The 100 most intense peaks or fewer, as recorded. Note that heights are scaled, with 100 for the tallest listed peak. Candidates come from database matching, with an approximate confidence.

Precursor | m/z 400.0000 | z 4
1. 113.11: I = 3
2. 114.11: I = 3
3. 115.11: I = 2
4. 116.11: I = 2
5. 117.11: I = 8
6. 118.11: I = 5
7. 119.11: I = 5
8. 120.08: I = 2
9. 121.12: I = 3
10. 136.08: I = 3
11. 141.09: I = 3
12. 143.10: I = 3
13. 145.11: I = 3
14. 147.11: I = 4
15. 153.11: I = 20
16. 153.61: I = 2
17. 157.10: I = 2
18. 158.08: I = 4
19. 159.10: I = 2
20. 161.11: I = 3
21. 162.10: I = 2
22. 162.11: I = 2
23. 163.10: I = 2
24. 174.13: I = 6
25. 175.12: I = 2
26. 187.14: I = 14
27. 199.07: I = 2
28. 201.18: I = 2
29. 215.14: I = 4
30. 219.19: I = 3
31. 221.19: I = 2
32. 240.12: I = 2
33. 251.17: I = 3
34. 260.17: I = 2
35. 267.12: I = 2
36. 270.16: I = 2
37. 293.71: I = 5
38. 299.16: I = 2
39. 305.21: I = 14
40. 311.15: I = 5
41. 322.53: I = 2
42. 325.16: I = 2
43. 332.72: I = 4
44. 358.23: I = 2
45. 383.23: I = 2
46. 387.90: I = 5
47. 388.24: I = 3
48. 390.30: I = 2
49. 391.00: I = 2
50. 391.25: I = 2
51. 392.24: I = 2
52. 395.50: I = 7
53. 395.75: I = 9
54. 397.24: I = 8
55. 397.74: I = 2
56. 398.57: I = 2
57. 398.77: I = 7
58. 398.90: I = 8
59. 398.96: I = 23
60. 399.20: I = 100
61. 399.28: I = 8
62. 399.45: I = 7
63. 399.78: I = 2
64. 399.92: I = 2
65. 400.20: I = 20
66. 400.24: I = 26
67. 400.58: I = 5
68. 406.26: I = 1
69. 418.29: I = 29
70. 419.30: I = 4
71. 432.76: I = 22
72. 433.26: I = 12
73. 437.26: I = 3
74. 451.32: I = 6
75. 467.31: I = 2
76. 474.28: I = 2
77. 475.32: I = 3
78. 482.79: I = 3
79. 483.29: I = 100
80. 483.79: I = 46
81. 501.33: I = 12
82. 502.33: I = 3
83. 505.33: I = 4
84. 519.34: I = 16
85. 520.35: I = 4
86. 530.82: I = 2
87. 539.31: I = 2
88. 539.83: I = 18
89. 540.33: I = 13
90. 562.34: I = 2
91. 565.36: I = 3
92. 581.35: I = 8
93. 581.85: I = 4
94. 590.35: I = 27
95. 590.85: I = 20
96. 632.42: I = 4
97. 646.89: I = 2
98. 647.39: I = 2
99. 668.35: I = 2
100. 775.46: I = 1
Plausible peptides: {"[+304.2054]-ITITAEK[+304.2054]GR": "99%"}
Mods: an iTRAQ 8-plex tag on the N-terminus and an iTRAQ 8-plex tag on K7; Calculated monoisotopic mass: 1595.9820 Da; Mass error: -7.0 ppm; Bond coverage: 7 of 8; Protein: BiP (Q41074); Precursor neutral mass: 1595.971 Da; Order not shown by the fragments: K7-G8
Fragment annotation: reporter (113.11), reporter (114.11), reporter (115.11), reporter (116.11), reporter (117.11), reporter (118.11), reporter (119.11), reporter (121.12), y1 (175.12), internal TI-CO (187.14), internal TI (215.14), tag ion (305.21), y6^3 (322.53), y3^2 (332.72), a1 (390.30), parent-H2O^4 (395.50), parent-NH3^4 (395.75), y4^2 (397.24), y4^2+i (397.74), b1 (418.29), b1+i (419.30), y5^2 (432.76), y5^2+i (433.26), y6-H2O^2 (474.28), y6^2 (483.29), y6^2+i (483.79), b2-H2O (501.33), b2-H2O+i (502.33), b2 (519.34), b2+i (520.35), y7-H2O^2 (530.82), y7^2 (539.83), y7^2+i (540.33), internal EK[+304.2054] (562.34), y8-H2O^2 (581.35), y8-H2O^2+i (581.85), y8^2 (590.35), y8^2+i (590.85), b3 (632.42)

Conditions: This sample is of Phaeodactylum tricornutum origin. Protein cleavage by trypsin. Instrument: LTQ Orbitrap Velos.